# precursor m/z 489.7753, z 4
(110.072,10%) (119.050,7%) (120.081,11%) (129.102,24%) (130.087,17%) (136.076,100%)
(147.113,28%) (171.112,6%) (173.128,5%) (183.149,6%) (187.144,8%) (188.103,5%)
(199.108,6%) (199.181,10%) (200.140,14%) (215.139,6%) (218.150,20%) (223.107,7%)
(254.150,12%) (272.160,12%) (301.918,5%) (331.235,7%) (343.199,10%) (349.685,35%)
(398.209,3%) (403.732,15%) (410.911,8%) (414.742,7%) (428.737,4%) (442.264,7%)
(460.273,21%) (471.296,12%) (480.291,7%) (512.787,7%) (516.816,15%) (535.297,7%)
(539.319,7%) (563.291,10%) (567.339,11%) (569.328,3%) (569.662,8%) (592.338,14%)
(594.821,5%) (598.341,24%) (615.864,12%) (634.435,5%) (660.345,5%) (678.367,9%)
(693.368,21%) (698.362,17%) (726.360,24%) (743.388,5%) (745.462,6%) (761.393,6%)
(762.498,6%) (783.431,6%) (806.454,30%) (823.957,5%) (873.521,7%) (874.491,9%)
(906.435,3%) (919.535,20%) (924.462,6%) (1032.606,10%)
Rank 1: YSVRGYPTLLLFRGGEK
Probability: 0.99
PTMs: none; Calculated monoisotopic mass: 1955.0629 Da; Precursor mass error: +4.7 ppm; Matched intensity: 60%; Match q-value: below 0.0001; Protein match: Thioredoxin domain-containing protein 5 (Txndc5, Q91W90); Protein's organism: Mus musculus; Precursor neutral mass: 1955.072 Da
Peak assignments: y(1) (147.113) | y(6) (693.368) | y(7) (806.454) | y(7)(2+) (403.732) | y(8) (919.535) | y(8)(2+) (460.273) | y(9) (1032.606) | y(9)(2+) (516.816) | y(10)(2+) (567.339) | y(11)(2+) (615.864) | y(11)(3+) (410.911) | y(15)(3+) (569.328) | y(16)(3+) (598.341) | b(5) (563.291) | b(6) (726.360) | b(8) (924.462) | y(1)-H2O (129.102) | y(1)-NH3 (130.087) | b(8)-H2O (906.435) | a(2) (223.107) | a(5) (535.297) | a(6) (698.362) | internal PT-CO (171.112) | internal TL-CO (187.144) | internal PT (199.108) | internal TL (215.139) | imm. F (120.081) | imm. Y (136.076)

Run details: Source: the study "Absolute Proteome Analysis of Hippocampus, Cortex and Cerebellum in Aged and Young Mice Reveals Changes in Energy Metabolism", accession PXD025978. Organism(s): Mus musculus. Recorded for this sample: strain: C57BL/10J; extract: SDS lysate, MED FASP LysC and trypsin digest. Digestion of the proteins employed trypsin. Spectra were acquired by HCD fragmentation; the instrument was Q Exactive HF.